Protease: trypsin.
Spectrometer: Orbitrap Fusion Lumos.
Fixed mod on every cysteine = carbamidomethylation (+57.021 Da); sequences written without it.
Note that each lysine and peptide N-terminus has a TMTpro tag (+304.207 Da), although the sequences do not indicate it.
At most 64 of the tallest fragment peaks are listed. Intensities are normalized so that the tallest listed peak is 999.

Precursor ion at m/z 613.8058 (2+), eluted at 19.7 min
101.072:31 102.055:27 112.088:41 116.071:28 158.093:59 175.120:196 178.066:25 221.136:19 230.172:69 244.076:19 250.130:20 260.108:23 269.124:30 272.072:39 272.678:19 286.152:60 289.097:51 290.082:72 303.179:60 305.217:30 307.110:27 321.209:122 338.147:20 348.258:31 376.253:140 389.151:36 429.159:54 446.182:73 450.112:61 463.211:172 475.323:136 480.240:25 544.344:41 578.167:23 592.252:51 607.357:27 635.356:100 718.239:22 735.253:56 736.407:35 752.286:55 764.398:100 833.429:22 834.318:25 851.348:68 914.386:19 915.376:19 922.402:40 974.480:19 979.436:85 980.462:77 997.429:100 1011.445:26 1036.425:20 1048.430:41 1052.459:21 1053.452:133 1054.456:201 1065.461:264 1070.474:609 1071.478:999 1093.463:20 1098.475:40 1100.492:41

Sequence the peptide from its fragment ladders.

The precursor has m/z 613.8058 and charge 2+, which gives a neutral mass of 1225.597 Da.

Series: y; read from: C-terminus; start: water plus a proton (19.018):
y1 175.120: +156.102 = R
y2 303.179: +128.059 = Q
y3 463.211: +160.032 = C(+57.02)
y4 592.252: +129.041 = E
y5 752.286: +160.034 = C(+57.02)
y6 851.348: +99.062 = V
What remains between the final y ion and the whole peptide (MH+)? 375.26 = A with the terminal +304.21

b ladder, read from the N-terminal end, beginning with a proton (1.007):
b1 376.253: +375.246 = A with the terminal +304.21
b2 475.323: +99.070 = V
b3 635.356: +160.033 = C(+57.02)
b4 764.398: +129.042 = E
Spacing between the final b ion and MH+ minus water: 444.20 = an unassigned stretch

AVCECQR matches; calculated mass 1225.587 Da.

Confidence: 99%
What each peak is:
mz,ion
175.12,y(1)+
303.18,y(2)+
463.21,y(3)+
592.25,y(4)+
752.29,y(5)+
851.35,y(6)+
376.25,b(1)+
475.32,b(2)+
635.36,b(3)+
764.40,b(4)+
158.09,y(1)-NH3+
286.15,y(2)-NH3+
446.18,y(3)-NH3+
735.25,y(5)-NH3+
348.26,a(1)+
607.36,a(3)+
736.41,a(4)+
389.15,internal VCE
450.11,internal CEC
101.07,immonium Q
102.06,immonium E
112.09,immonium R-NH3
305.22,tag ion